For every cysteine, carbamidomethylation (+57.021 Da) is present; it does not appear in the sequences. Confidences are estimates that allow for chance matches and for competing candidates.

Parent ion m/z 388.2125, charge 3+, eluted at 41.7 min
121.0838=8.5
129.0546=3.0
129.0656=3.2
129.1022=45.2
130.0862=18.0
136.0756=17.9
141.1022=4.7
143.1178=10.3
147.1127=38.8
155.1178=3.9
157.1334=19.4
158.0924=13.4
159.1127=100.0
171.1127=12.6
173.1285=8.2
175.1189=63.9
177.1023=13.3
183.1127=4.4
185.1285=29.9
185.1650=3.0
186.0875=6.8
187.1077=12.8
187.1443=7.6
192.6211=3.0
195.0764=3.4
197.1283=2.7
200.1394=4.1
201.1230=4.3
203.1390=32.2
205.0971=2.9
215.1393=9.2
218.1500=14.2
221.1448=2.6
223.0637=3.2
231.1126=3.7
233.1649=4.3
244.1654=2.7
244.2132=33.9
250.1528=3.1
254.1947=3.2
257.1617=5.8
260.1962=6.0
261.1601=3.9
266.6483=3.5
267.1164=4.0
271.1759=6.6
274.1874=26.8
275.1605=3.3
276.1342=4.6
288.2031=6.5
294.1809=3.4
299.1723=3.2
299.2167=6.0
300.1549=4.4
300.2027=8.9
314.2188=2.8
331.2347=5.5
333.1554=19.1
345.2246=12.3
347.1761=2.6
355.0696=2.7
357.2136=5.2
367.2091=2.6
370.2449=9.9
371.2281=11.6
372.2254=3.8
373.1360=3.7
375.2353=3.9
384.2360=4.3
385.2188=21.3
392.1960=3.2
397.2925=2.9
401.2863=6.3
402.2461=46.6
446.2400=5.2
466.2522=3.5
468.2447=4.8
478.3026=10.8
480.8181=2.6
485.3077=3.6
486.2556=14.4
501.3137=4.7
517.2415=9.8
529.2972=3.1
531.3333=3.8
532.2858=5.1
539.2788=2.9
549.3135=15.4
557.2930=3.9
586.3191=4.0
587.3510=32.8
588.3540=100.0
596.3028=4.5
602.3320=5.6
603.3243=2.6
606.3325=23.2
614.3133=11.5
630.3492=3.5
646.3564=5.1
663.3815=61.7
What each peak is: y1 175.1189; y2 274.1874; y3 402.2461; y4 549.3135; y4++ 275.1605; y5 606.3325; b3 357.2136; b4 486.2556; b5 557.2930; b6 614.3133; y1-NH3 158.0924; y2-NH3 257.1617; y3-H2O 384.2360; y3-NH3 385.2188; y4-NH3 532.2858; y4-NH3++ 266.6483; b4-H2O 468.2447; b5-H2O 539.2788; b6-H2O 596.3028; a5 529.2972; a6 586.3191; internal-AGF 276.1342; internal-GFQ 333.1554; internal-DEAG 373.1360
Assignment: KLDEAGFQVR (99%)
Mods: none; Precursor mass error: +1.2 ppm; Bonds covered: 7 of 9; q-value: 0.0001; Protein match: Molybdenum cofactor sulfurase putative (EHI_194600, C4LZX1); Residues: 451-460; Taxon: Entamoeba histolytica; Order taken from the database: K1-D3
Likely interfering peptide: LGQFIAK/2 at m/z 388.74, with y1 147.1127; b2 171.1127; y2 218.1500; b3 299.1723; y3 331.2347; b4 446.2400; y4 478.3026; y6 663.3815

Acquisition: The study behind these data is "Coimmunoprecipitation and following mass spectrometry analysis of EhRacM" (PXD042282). The biological material was derived from Entamoeba histolytica HM-1:IMSS. Experimental condition: strain: HM-1:IMSS; material: trophozoites; genotype: empty vector (pEhEx-HA mock); treatment: DSP crosslinking; medium: BIS medium; extract: anti-HA co-immunoprecipitation eluate. Digestion enzyme: trypsin. The instrument used was Orbitrap Fusion Lumos.